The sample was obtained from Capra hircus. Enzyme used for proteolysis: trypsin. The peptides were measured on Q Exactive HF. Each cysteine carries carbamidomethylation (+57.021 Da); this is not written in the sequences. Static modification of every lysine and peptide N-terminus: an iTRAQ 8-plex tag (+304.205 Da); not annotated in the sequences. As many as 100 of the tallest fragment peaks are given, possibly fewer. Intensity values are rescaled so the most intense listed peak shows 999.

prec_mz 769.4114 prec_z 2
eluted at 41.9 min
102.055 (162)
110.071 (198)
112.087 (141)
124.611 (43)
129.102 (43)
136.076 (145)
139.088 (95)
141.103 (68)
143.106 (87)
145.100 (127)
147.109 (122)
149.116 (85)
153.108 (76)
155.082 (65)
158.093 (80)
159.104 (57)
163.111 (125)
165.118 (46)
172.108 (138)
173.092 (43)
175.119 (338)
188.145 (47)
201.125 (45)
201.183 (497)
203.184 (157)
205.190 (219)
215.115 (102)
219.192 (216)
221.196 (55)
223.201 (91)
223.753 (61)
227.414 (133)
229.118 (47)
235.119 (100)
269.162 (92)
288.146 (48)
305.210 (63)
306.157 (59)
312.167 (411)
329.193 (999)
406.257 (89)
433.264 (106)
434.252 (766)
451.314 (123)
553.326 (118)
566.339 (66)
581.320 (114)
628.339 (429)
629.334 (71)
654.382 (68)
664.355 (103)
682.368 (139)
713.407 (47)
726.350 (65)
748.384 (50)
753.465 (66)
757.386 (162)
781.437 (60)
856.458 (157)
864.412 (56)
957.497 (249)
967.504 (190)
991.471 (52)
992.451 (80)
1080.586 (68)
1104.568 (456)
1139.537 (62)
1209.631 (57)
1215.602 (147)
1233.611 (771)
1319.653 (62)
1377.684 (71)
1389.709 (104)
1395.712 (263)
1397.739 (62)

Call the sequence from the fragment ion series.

Precursor m/z 769.4114 at 2+ works out to 1536.808 Da neutral mass.

Take water plus a proton (19.018) as the start and read the y series from the C-terminus:
y1 175.119: +156.101 = R
y3 329.193: +154.074 = a gap, perhaps G + P
y(n) 628.339: +299.146 = a gap, perhaps L/I + W
y(n) 757.386: +129.047 = E
y(n) 856.458: +99.072 = V
y(n) 957.497: +101.039 = T
y(n) 1104.568: +147.071 = F
Mass difference, last y ion to MH+: 433.25 = E with the terminal +304.21

Series: b; read from: N-terminus; start: a proton (1.007):
b1 434.252: +433.245 = E with the terminal +304.21
b2 581.320: +147.068 = F
b3 682.368: +101.048 = T
b4 781.437: +99.069 = V
b(n) 967.504: +186.067 = a gap, perhaps W, or A + D, or E + G
b(n) 1080.586: +113.082 = L/I
b(n) 1209.631: +129.045 = E
Going from the last b ion to the whole peptide (MH+ minus water): 310.17 = a gap of unknown composition

Across the two ladders, b 967.504 to the complement of y 628.339: 57.02 = G

Together the steps give EFTVEGLE[154.074 Da]R, with each open stretch written as its mass. L is written for L/I.

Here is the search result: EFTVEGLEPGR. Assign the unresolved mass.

The gap of 154.074 is PG, calculated 154.074.
Whole peptide: calculated 1536.809 Da, measured 1536.808.

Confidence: 0.99
What each peak is: 102.055 is imm E; 112.087 is imm R-NH3; 155.082 is PG internal; 158.093 is y1-NH3; 175.119 is y1; 201.125 is TV internal; 215.115 is y2-NH3; 229.118 is VE internal; 305.210 is cleaved tag; 306.157 is y6-NH3²⁺; 312.167 is y3-NH3; 329.193 is y3; 406.257 is a1; 434.252 is b1; 553.326 is a2; 581.320 is b2; 628.339 is y6; 654.382 is a3; 664.355 is b3-H2O; 682.368 is b3; 757.386 is y7; 781.437 is b4; 856.458 is y8; 957.497 is y9; 967.504 is b6; 1080.586 is b7; 1104.568 is y10; 1209.631 is b8